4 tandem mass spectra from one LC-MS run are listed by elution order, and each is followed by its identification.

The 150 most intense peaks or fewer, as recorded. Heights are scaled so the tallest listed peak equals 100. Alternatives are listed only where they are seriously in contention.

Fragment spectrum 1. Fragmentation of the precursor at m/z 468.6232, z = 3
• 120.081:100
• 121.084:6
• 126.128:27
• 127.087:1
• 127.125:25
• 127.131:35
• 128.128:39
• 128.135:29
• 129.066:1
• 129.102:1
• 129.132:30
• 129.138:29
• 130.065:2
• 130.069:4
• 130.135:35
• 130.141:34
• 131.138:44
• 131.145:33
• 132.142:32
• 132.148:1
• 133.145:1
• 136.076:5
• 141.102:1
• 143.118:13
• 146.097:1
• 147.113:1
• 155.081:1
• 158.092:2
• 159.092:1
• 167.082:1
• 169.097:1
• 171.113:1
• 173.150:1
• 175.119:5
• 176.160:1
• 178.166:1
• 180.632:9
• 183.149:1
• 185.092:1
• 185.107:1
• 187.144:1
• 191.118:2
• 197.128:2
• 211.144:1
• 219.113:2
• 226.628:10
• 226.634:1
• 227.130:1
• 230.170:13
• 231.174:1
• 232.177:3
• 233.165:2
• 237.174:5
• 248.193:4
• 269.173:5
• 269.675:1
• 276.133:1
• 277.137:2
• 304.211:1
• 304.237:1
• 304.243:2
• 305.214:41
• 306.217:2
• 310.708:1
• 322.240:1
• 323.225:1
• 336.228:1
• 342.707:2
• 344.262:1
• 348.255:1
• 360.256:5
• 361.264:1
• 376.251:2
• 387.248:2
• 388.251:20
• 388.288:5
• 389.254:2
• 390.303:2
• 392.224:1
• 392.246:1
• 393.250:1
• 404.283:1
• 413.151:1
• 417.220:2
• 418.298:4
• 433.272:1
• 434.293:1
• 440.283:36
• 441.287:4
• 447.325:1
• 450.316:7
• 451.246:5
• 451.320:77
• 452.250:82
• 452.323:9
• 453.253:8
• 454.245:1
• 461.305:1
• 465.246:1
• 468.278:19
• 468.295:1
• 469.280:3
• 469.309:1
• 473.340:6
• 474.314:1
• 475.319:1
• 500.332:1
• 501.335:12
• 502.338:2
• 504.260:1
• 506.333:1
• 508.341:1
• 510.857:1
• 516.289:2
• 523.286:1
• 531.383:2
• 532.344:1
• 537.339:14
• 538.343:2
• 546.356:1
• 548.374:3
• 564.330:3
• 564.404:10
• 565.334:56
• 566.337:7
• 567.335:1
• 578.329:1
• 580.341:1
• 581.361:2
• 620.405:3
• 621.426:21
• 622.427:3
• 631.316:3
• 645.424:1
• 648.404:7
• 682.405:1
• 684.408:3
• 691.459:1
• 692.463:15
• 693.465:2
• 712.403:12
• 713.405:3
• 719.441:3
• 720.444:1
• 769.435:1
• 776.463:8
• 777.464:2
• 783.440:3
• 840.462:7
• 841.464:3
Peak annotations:
- 451.32: y1
- 564.40: y2
- 621.43: y3
- 692.46: y4
- 452.25: b1
- 565.33: b2
- 712.40: b3
- 783.44: b4
- 840.46: b5
- 434.29: y1-17
- 501.34: b2-64
- 648.40: b3-64
- 719.44: b4-64
- 776.46: b5-64
- 537.34: a2
- 684.41: a3
- 129.07: AG internal
- 143.12: GI-28 internal
- 171.11: GI internal
- 191.12: FA-28 internal
- 219.11: FA internal
- 276.13: FAG internal
- 120.08: Imm-F
- 305.21: tag ion
- 126.13: reporter ion
- 127.13: reporter ion
- 127.13: reporter ion
- 128.13: reporter ion
- 128.14: reporter ion
- 129.13: reporter ion
- 129.14: reporter ion
- 130.14: reporter ion
- 130.14: reporter ion
- 131.14: reporter ion
- 131.15: reporter ion
- 132.14: reporter ion
- 132.15: reporter ion
- 133.15: reporter ion
- 121.08: Imm-F iso1
- 306.22: tag ion iso1
- 452.32: y1 iso1
- 453.25: b1 iso1
- 502.34: b2-64 iso1
- 538.34: a2 iso1
- 566.34: b2 iso1
- 567.34: b2 iso2
- 622.43: y3 iso1
- 693.47: y4 iso1
- 713.41: b3 iso1
- 720.44: b4-64 iso1
- 777.46: b5-64 iso1
- 841.46: b5 iso1
Ranked matches:
- (+304.21)-M(+15.99)IFAGIK(+304.21): 99%

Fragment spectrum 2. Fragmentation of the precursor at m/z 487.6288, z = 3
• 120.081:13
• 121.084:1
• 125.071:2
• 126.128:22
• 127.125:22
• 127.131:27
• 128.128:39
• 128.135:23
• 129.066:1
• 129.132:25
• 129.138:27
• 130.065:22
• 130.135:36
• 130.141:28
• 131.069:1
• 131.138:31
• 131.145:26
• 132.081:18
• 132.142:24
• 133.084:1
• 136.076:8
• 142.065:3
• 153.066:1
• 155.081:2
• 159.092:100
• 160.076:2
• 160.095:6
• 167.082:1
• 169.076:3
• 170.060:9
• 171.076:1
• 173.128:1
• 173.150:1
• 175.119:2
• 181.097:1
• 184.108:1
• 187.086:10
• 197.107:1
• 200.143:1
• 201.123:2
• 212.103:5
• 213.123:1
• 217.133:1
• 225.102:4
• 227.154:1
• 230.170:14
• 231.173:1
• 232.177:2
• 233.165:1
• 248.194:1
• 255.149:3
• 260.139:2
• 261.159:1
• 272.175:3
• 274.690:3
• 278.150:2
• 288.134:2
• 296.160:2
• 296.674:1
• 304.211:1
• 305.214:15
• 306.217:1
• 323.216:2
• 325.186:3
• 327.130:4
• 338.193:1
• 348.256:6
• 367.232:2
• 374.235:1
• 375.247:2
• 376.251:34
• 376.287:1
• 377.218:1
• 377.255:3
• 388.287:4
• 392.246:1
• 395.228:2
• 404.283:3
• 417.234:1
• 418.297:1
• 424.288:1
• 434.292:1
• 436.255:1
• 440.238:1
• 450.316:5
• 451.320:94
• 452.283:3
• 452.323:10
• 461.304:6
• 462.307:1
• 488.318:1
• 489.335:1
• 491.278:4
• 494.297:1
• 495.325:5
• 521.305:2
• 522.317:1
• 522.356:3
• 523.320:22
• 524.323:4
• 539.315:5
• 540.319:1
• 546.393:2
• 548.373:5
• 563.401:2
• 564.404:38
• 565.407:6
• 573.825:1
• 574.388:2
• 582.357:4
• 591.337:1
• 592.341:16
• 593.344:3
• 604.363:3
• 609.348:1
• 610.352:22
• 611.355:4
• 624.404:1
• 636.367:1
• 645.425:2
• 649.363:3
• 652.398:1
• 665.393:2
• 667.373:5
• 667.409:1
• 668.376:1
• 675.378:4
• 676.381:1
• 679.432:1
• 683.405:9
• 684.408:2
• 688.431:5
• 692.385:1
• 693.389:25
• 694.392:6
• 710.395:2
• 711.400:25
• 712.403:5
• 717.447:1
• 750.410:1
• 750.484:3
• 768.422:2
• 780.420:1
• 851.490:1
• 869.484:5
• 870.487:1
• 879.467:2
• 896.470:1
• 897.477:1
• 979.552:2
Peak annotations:
- 451.32: y1
- 564.40: y2
- 750.48: y3
- 376.25: b1
- 523.32: b2
- 610.35: b3
- 711.40: b4
- 897.48: b5
- 434.29: y1-17
- 546.39: y2-18
- 367.23: y3-17(2+)
- 592.34: b3-18
- 693.39: b4-18
- 879.47: b5-18
- 348.26: a1
- 495.33: a2
- 582.36: a3
- 683.41: a4
- 869.48: a5
- 260.14: TW-28 internal
- 288.13: TW internal
- 120.08: Imm-F
- 159.09: Imm-W
- 305.21: tag ion
- 126.13: reporter ion
- 127.13: reporter ion
- 127.13: reporter ion
- 128.13: reporter ion
- 128.14: reporter ion
- 129.13: reporter ion
- 129.14: reporter ion
- 130.14: reporter ion
- 130.14: reporter ion
- 131.14: reporter ion
- 131.15: reporter ion
- 132.14: reporter ion
- 121.08: Imm-F iso1
- 160.10: Imm-W iso1
- 306.22: tag ion iso1
- 377.26: b1 iso1
- 452.32: y1 iso1
- 524.32: b2 iso1
- 565.41: y2 iso1
- 593.34: b3-18 iso1
- 611.36: b3 iso1
- 684.41: a4 iso1
- 694.39: b4-18 iso1
- 712.40: b4 iso1
- 870.49: a5 iso1
Ranked matches:
- (+304.21)-AFSTWLK(+304.21): 99%

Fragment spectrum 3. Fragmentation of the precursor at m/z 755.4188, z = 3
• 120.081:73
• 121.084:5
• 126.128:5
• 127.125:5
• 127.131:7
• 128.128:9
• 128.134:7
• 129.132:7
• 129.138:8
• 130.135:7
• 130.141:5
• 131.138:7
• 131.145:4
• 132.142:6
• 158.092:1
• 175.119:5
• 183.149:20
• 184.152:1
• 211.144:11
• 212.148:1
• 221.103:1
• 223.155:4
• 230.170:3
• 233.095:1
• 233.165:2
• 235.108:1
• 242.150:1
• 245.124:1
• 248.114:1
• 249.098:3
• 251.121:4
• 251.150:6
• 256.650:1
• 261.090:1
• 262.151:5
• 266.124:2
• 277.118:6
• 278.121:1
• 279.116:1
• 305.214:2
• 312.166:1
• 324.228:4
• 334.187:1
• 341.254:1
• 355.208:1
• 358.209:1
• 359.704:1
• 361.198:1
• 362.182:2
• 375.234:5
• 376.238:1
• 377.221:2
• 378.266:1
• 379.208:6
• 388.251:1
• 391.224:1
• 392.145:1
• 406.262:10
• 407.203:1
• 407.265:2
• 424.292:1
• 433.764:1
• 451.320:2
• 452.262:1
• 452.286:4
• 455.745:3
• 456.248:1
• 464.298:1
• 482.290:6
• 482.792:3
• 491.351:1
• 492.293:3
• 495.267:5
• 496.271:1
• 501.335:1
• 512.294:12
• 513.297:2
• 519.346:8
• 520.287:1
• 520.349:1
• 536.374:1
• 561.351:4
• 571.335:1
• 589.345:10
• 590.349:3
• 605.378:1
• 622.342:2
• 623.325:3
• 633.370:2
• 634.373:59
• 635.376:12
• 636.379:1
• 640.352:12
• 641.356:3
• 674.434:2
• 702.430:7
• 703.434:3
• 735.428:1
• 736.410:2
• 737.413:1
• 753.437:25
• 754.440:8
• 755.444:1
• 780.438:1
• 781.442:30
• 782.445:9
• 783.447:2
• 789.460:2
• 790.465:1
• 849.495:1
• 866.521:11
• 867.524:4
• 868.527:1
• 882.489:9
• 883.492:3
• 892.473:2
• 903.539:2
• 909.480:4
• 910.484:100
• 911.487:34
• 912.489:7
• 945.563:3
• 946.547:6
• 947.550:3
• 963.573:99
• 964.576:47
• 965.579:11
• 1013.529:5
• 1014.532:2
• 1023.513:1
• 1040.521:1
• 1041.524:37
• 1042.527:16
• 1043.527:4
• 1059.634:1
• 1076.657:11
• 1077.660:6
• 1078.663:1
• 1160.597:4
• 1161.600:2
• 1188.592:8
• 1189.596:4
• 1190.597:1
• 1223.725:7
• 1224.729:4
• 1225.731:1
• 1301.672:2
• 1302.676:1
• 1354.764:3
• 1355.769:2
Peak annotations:
- 175.12: y1
- 262.15: y2
- 375.23: y3
- 512.29: y4
- 256.65: y4(2+)
- 640.35: y5
- 753.44: y6
- 377.22: y6(2+)
- 866.52: y7
- 433.76: y7(2+)
- 963.57: y8
- 482.29: y8(2+)
- 1076.66: y9
- 1223.73: y10
- 1354.76: y11
- 406.26: b1
- 519.35: b2
- 634.37: b3
- 781.44: b4
- 910.48: b5
- 1041.52: b6
- 1188.59: b7
- 1301.67: b8
- 158.09: y1-17
- 245.12: y2-17
- 358.21: y3-17
- 495.27: y4-17
- 622.34: y5-18
- 623.33: y5-17
- 312.17: y5-17(2+)
- 735.43: y6-18
- 736.41: y6-17
- 849.50: y7-17
- 945.56: y8-18
- 946.55: y8-17
- 1059.63: y9-17
- 501.34: b2-18
- 892.47: b5-18
- 1023.51: b6-18
- 378.27: a1
- 491.35: a2
- 882.49: a5
- 1013.53: a6
- 1160.60: a7
- 183.15: LP-28 internal
- 211.14: LP internal
- 223.16: HI-28 internal
- 233.10: EM-28 internal
- 242.15: LQ internal
- 251.12: MF-28 internal
- 251.15: HI internal
- 261.09: EM internal
- 266.12: QH internal
- 277.12: FE internal
- 279.12: MF internal
- 324.23: LPI internal
- 379.21: LQH internal
- 392.15: DFE internal
- 452.29: PILQ internal
- 492.29: ILQH internal
- 589.35: PILQH internal
- 702.43: PILQHI internal
- 120.08: Imm-F
- 305.21: tag ion
- 126.13: reporter ion
- 127.13: reporter ion
- 127.13: reporter ion
- 128.13: reporter ion
- 128.13: reporter ion
- 129.13: reporter ion
- 129.14: reporter ion
- 130.14: reporter ion
- 130.14: reporter ion
- 131.14: reporter ion
- 131.15: reporter ion
- 132.14: reporter ion
- 121.08: Imm-F iso1
- 184.15: LP-28 internal iso1
- 212.15: LP internal iso1
- 278.12: FE internal iso1
- 376.24: y3 iso1
- 407.27: b1 iso1
- 482.79: y8(2+) iso1
- 496.27: y4-17 iso1
- 513.30: y4 iso1
- 520.35: b2 iso1
- 590.35: PILQH internal iso1
- 635.38: b3 iso1
- 636.38: b3 iso2
- 641.36: y5 iso1
- 703.43: PILQHI internal iso1
- 737.41: y6-17 iso1
- 754.44: y6 iso1
- 755.44: y6 iso2
- 782.45: b4 iso1
- 783.45: b4 iso2
- 867.52: y7 iso1
- 868.53: y7 iso2
- 883.49: a5 iso1
- 911.49: b5 iso1
- 912.49: b5 iso2
- 947.55: y8-17 iso1
- 964.58: y8 iso1
- 965.58: y8 iso2
- 1014.53: a6 iso1
- 1042.53: b6 iso1
- 1043.53: b6 iso2
- 1077.66: y9 iso1
- 1078.66: y9 iso2
- 1161.60: a7 iso1
- 1189.60: b7 iso1
- 1190.60: b7 iso2
- 1224.73: y10 iso1
- 1225.73: y10 iso2
- 1302.68: b8 iso1
- 1355.77: y11 iso1
Ranked matches:
- (+304.21)-TLDFEMFLPILQHISR: 99%

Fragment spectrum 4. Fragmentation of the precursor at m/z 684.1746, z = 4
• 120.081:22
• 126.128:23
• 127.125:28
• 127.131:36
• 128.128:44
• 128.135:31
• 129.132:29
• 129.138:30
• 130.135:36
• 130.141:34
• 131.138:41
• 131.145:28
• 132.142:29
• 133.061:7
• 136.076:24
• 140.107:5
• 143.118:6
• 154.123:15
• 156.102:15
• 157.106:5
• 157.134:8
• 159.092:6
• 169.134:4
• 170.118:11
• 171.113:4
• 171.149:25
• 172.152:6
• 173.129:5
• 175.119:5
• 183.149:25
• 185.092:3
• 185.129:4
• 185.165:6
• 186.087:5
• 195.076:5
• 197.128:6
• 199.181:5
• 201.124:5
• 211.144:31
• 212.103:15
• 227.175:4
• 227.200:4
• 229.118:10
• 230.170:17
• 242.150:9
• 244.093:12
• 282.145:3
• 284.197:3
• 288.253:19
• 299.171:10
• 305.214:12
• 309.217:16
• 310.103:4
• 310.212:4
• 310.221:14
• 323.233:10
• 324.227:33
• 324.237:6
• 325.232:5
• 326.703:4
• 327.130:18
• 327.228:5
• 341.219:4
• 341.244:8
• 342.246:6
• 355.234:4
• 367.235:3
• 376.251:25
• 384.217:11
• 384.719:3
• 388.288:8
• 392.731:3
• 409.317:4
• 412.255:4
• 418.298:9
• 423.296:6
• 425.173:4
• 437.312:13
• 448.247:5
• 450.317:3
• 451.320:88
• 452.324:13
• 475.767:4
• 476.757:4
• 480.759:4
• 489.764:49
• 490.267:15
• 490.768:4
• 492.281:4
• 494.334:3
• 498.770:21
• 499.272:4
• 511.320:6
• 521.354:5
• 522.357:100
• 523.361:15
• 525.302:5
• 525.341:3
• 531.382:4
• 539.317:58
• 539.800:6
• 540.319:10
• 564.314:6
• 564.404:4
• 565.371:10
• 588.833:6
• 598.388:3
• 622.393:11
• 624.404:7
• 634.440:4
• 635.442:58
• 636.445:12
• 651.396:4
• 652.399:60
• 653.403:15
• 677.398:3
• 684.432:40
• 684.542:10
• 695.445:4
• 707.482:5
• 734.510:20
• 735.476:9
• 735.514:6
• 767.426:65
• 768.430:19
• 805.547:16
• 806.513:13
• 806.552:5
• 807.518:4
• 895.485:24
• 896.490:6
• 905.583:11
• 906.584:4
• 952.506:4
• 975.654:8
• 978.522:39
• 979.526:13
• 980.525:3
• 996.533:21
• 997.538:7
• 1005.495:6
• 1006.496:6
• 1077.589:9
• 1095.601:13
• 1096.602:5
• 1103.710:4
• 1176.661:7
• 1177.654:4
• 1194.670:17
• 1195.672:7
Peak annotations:
- 451.32: y1
- 522.36: y2
- 635.44: y3
- 734.51: y4
- 805.55: y5
- 975.65: y7
- 1103.71: y8
- 376.25: b1
- 539.32: b2
- 652.40: b3
- 767.43: b4
- 895.49: b5
- 996.53: b6
- 1095.60: b7
- 1194.67: b8
- 978.52: b6-18
- 1077.59: b7-18
- 1176.66: b8-18
- 511.32: a2
- 624.40: a3
- 143.12: GL-28 internal
- 157.13: LA-28 internal
- 169.13: VP-28 internal
- 171.11: GL internal
- 173.13: TV-28 internal
- 183.15: PI-28 internal
- 185.13: LA internal
- 186.09: QG internal
- 197.13: VP internal
- 199.18: IL-28 internal
- 201.12: TV internal
- 211.14: PI internal
- 227.18: IL internal
- 229.12: LD internal
- 242.15: LQ internal
- 244.09: DQ internal
- 284.20: LAV internal
- 299.17: LQG internal
- 310.21: VPI internal
- 324.23: PIL internal
- 341.22: GLAV internal
- 355.23: LLQ internal
- 412.26: LLQG internal
- 423.30: VPIL internal
- 437.31: PILL internal
- 565.37: PILLQ internal
- 622.39: PILLQG internal
- 136.08: Imm-Y
- 305.21: tag ion
- 126.13: reporter ion
- 127.13: reporter ion
- 127.13: reporter ion
- 128.13: reporter ion
- 128.14: reporter ion
- 129.13: reporter ion
- 129.14: reporter ion
- 130.14: reporter ion
- 130.14: reporter ion
- 131.14: reporter ion
- 131.15: reporter ion
- 132.14: reporter ion
- 325.23: PIL internal iso1
- 452.32: y1 iso1
- 523.36: y2 iso1
- 540.32: b2 iso1
- 636.45: y3 iso1
- 653.40: b3 iso1
- 735.51: y4 iso1
- 768.43: b4 iso1
- 806.55: y5 iso1
- 896.49: b5 iso1
- 979.53: b6-18 iso1
- 980.53: b6-18 iso2
- 997.54: b6 iso1
- 1096.60: b7 iso1
- 1177.65: b8-18 iso1
- 1195.67: b8 iso1
Ranked matches:
- (+304.21)-AYLDQTVVPILLQGLAVLAK(+304.21): 99%

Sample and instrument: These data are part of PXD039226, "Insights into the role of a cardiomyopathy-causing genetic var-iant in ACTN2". The sample originates from Mus musculus. Experimental condition: strain: C57BL/6J; material: embryonic heart ventricle; time: embryonic day 15.5; multiplexed genotypes: wild type and homozygous Actn2 p.Met228Thr (6 each). Enzyme used for proteolysis: trypsin. Which instrument? Q Exactive HF.